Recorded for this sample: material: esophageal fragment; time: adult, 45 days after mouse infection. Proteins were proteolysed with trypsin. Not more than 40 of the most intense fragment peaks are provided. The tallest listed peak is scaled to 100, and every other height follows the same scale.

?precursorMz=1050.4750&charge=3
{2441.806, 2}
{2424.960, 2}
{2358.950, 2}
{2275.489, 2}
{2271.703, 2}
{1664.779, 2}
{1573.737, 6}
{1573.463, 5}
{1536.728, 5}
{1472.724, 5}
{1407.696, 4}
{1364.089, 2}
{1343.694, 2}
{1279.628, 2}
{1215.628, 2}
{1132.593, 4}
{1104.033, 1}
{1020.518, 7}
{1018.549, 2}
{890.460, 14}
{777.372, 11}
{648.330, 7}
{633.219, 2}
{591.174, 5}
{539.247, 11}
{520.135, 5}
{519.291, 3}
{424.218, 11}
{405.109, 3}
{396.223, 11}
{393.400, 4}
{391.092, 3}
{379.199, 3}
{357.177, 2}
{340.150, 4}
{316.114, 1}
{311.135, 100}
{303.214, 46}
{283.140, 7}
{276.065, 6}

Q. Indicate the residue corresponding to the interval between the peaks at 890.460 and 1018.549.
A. With a residue mass of 128.095, lysine (K) matches the gap of 128.089.

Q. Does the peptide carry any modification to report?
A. Reportable modification: yes; cyclisation to pyroglutamate on the N-terminus, carbamidomethylation on C6 and oxidation on M17.

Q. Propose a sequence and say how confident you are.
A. [-17.0265]-QAQIDC[+57.0215]DEAQETLQEQM[+15.9949]NKLEETDKR (prob. 99%)

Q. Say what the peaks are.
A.
303.214,y2
519.291,y4
648.330,y5
777.372,y6
890.460,y7
1018.549,y8
1132.593,y9
1279.628,y10
1407.696,y11
1536.728,y12
1664.779,y13
1104.033,y18++
311.135,b3
424.218,b4
539.247,b5
1215.628,y10-CH4SO
1343.694,y11-CH4SO
1472.724,y12-CH4SO
283.140,a3
396.223,a4
276.065,int(DC[+57.0215])
316.114,int(DEA)
357.177,int(QID)
391.092,int(DC[+57.0215]D)
405.109,int(C[+57.0215]DE)
520.135,int(DC[+57.0215]DE)

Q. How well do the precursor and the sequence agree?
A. +3.4 ppm, based on a calculated m/z of 1050.4714.

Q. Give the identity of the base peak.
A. The signal at m/z 311.135 is annotated b3: the first 3 residues (QAQ), charge 1+.

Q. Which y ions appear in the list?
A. y2, y4, y5, y6, y7, y8, y9, y10, y11, y12, y13 and y18.

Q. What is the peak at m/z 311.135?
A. m/z 311.135 = b3; the first 3 residues (QAQ), charge 1+.